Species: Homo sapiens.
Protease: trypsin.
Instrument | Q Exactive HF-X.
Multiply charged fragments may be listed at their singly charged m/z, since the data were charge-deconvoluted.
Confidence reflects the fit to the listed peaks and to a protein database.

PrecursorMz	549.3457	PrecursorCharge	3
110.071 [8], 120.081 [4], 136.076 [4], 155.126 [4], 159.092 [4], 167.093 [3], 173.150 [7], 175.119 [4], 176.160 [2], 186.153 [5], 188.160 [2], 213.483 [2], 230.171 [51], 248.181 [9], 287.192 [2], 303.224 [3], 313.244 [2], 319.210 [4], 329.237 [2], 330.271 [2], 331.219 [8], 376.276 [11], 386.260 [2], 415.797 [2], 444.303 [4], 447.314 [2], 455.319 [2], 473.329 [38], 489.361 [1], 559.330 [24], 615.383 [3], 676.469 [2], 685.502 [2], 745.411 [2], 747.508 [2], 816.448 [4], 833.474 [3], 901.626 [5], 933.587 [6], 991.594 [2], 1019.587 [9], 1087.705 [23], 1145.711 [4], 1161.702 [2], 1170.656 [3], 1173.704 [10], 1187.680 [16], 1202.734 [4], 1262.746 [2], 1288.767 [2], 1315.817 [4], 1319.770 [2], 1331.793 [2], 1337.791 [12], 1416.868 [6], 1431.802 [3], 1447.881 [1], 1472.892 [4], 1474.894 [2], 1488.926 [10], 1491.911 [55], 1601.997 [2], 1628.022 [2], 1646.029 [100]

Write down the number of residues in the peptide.
8 amino acid residues.

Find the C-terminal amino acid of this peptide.
Residue: lysine (K).

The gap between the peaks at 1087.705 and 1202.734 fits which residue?
The residue mass of aspartate (D) is 115.027, which matches the gap of 115.029.

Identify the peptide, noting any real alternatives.
[TMT6plex]-TLDWAK[TMT6plex]PK[TMT6plex], secure

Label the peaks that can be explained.
y1 (376.276), y2 (473.329), y3^2+ (415.797), y4 (901.626), y5 (1087.705), y6 (1202.734), y7 (1315.817), b1 (331.219), b2 (444.303), b3 (559.330), b4 (745.411), b5 (816.448), b6 (1173.704), y2-H2O (455.319), a1 (303.224), a6 (1145.711), precursor (1646.029), WAK[TMT6plex] internal (615.383), immonium W (159.092), cleaved tag (230.171)